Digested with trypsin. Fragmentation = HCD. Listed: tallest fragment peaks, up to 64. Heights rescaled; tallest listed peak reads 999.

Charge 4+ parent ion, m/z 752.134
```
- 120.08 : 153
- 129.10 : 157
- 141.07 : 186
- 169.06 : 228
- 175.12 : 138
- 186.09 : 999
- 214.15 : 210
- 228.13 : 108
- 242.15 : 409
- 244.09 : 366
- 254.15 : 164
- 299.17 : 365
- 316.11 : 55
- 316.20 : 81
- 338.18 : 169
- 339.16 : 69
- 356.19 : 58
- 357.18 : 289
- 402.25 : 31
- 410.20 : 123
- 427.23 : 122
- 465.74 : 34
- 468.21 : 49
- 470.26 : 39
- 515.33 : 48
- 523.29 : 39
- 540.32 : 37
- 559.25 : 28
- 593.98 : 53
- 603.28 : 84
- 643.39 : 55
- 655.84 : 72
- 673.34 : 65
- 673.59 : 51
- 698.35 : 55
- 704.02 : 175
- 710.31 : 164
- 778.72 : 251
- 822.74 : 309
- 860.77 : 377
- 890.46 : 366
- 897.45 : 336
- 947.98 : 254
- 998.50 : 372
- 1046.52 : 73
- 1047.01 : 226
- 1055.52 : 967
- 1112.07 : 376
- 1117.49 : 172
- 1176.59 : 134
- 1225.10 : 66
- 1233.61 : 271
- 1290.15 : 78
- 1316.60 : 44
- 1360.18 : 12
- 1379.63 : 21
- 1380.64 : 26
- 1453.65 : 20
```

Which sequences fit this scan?
ANLQIDQINTDLNLERSHAQKNENAR (confidence 0.99)

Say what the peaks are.
175.12 = y1, 603.28 = y5, 465.74 = y8²⁺, 655.84 = y11²⁺, 890.46 = y15²⁺, 593.98 = y15³⁺, 947.98 = y16²⁺, 998.50 = y17²⁺, 1055.52 = y18²⁺, 704.02 = y18³⁺, 1112.07 = y19²⁺, 1233.61 = y21²⁺, 822.74 = y21³⁺, 1290.15 = y22²⁺, 186.09 = b2, 299.17 = b3, 427.23 = b4, 540.32 = b5, 1046.52 = y18-H2O²⁺, 1047.01 = y18-NH3²⁺, 1225.10 = y21-NH3²⁺, 169.06 = b2-NH3, 410.20 = b4-NH3, 523.29 = b5-NH3, 214.15 = int LQ-CO, 228.13 = int NL, 242.15 = int LQ, 244.09 = int DQ, 356.19 = int NLQ, 357.18 = int QID, 470.26 = int LQID

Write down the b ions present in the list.
b2, b3, b4 and b5.

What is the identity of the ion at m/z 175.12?
The peak at m/z 175.12 is assigned to y1, which represents the last residue (R), charge 1+.

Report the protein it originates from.
Myosin-9 (MYH9, P35579), residues 1755 to 1780.

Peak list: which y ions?
y1, y5, y8, y11, y15, y16, y17, y18, y19, y21 and y22.